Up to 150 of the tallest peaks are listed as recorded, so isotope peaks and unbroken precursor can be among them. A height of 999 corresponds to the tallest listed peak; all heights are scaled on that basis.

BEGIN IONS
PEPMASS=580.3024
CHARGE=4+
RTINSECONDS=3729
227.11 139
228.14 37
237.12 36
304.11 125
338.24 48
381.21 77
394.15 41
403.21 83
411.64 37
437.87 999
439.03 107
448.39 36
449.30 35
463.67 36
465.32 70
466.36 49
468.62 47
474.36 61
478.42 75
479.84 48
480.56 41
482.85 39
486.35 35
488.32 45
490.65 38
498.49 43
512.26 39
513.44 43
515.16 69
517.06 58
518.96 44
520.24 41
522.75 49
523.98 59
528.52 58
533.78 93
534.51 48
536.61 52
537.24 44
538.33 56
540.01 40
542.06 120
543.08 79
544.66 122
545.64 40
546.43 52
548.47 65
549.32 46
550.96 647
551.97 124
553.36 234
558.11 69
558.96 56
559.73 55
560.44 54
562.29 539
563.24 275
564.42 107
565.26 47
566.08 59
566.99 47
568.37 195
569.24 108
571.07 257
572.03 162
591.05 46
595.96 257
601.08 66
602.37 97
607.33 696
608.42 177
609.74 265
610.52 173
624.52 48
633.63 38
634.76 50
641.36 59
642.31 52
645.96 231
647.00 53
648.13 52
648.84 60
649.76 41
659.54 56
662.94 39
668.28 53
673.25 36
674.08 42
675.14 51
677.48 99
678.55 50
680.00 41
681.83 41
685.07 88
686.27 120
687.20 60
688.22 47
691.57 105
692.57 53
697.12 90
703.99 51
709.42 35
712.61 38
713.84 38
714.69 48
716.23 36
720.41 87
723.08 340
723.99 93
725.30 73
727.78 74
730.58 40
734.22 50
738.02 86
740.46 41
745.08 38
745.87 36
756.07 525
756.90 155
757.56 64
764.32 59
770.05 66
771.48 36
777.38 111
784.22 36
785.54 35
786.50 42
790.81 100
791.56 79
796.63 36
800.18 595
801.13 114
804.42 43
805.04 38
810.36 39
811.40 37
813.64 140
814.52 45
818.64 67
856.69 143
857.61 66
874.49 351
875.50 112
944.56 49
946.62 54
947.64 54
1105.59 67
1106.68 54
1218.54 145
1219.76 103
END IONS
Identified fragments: y3 +SFK (381.21); y5 +PE (607.33); y6 +I (720.41); y7 +G (777.38); y8 +P (874.49); y8^2+ (437.87); y10^2+ +PE (550.96); b3 +TYE (394.15); b4 +A (465.32); b6 +IV (677.48); b7^2+ +K (403.21); b10 +GEN (1105.59); b10^2+ (553.36); b11 +I (1218.54); b11^2+ (609.74); b13^2+ +PE (723.08); b15^2+ +PG (800.18); b16^2+ +I (856.69); y5 13C (608.42); b6 13C (678.55); y8 13C (875.50); b10 13C (1106.68)
Best match: TYEAIVKGENIPEPGIPESFK
How sure: 99%
Runners-up: n/a
Mods: none
Matched intensity: 36%
Bonds covered: 11 of 20
Protein's organism: Clostridioides difficile
Order taken from the database: T1-E3, I5-V6, G8-N10, P12-E13, P17-E18, S19-K21

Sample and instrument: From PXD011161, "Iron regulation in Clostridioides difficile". The sample under study is from Clostridioides difficile 050-P50-2011. The study examines how Clostridioides difficile adapts to iron limitation and what role the ferric uptake regulator Fur plays, using transcriptomics, proteomics and metabolomics. Wild type and a fur mutant were grown in minimal medium with low (0.2 µM) or high (15 µM) iron and harvested in exponential phase. The sample: material: cells (cytoplasmic proteome); genotype: wild type; treatment: low iron; dose: 0.2 µM iron; time: exponential growth phase; medium: Clostridium difficile minimal medium (CDMM). Digestion enzyme: trypsin. Run on LTQ Orbitrap Elite, fragmented with CID. Fragment m/z values are accurate only to about 0.5.